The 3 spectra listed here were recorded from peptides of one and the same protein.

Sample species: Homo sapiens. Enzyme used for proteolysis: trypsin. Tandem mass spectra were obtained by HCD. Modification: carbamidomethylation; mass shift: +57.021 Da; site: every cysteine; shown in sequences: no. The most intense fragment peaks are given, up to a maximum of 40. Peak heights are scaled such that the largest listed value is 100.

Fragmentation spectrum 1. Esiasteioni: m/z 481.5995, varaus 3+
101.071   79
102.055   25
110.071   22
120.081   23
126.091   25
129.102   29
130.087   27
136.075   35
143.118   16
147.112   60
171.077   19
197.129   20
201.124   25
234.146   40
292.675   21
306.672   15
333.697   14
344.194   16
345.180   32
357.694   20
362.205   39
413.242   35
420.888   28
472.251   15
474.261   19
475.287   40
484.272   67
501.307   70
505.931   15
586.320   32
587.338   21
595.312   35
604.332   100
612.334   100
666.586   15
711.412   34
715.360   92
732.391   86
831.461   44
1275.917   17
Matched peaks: 147.112 y1 +K | 234.146 y2 +S | 362.205 y3 +Q | 475.287 y4 +L | 604.332 y5 +E | 732.391 y6 +Q | 831.461 y7 +V | 413.242 b3 +[+42.0106]-KLE | 484.272 b4 +A | 612.334 b5 +Q | 306.672 b5^2 | 711.412 b6 +V | 129.102 y1-H2O | 130.087 y1-NH3 | 344.194 y3-H2O | 345.180 y3-NH3 | 586.320 y5-H2O | 715.360 y6-NH3 | 357.694 y6-H2O^2 | 595.312 b5-NH3 | 143.118 a1 | 101.071 immonium Q | 102.055 immonium E
Proposed peptide: [+42.0106]-KLEAQVQELQSK
Assignment confidence: confident
Competing matches: none

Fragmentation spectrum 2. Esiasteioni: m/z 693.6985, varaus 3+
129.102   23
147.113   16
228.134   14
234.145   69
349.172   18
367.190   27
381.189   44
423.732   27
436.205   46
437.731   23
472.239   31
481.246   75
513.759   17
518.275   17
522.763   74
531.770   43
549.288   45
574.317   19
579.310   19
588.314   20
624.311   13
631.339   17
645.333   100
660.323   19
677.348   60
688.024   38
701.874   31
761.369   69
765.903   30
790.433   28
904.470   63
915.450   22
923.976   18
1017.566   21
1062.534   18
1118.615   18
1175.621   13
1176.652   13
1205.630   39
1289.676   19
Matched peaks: 147.113 y1 +K | 234.145 y2 +S | 349.172 y3 +D | 436.205 y4 +S | 549.288 y5 +L | 677.348 y6 +Q | 790.433 y7 +I | 904.470 y8 +N | 1017.566 y9 +L | 1118.615 y10 +T | 1205.630 y11 +S | 624.311 b5 | 761.369 b6 +H | 381.189 b6^2 | 437.731 b7^2 +I | 481.246 b8^2 +S | 1062.534 b9 +T | 531.770 b9^2 | 1175.621 b10 +L | 588.314 b10^2 | 645.333 b11^2 +N | 701.874 b12^2 +I | 765.903 b13^2 +Q | 129.102 y1-H2O | 660.323 y6-NH3 | 472.239 b8-H2O^2 | 522.763 b9-H2O^2 | 579.310 b10-H2O^2 | 688.024 p-NH3^3 | 228.134 internal-NL
Proposed peptide: [-17.0265]-QNLERHISTLNIQLSDSK
Assignment confidence: confident
Competing matches: none

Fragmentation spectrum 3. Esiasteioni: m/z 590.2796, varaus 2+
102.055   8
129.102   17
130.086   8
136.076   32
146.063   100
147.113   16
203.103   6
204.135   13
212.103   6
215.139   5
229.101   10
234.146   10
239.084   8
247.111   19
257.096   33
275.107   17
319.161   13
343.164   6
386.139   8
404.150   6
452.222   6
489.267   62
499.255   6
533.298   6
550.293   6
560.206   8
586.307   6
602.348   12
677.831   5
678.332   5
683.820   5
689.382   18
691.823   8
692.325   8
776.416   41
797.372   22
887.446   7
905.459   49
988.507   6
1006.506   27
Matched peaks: 147.113 y1 +K | 234.146 y2 +S | 489.267 y5 +PSA | 602.348 y6 +L | 689.382 y7 +S | 776.416 y8 +S | 905.459 y9 +E | 1006.506 y10 +T | 275.107 b2 +[+42.0106]-MT | 404.150 b3 +E | 129.102 y1-H2O | 130.086 y1-NH3 | 887.446 y9-H2O | 257.096 b2-H2O | 386.139 b3-H2O | 560.206 b5-H2O | 146.063 a1 | 247.111 a2 | 343.164 internal-PSAS | 102.055 immonium E
Proposed peptide: [+42.0106]-MTESSLPSASK
Assignment confidence: confident
Competing matches: none

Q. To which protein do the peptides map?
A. Myosin-11 (MYH11, P35749).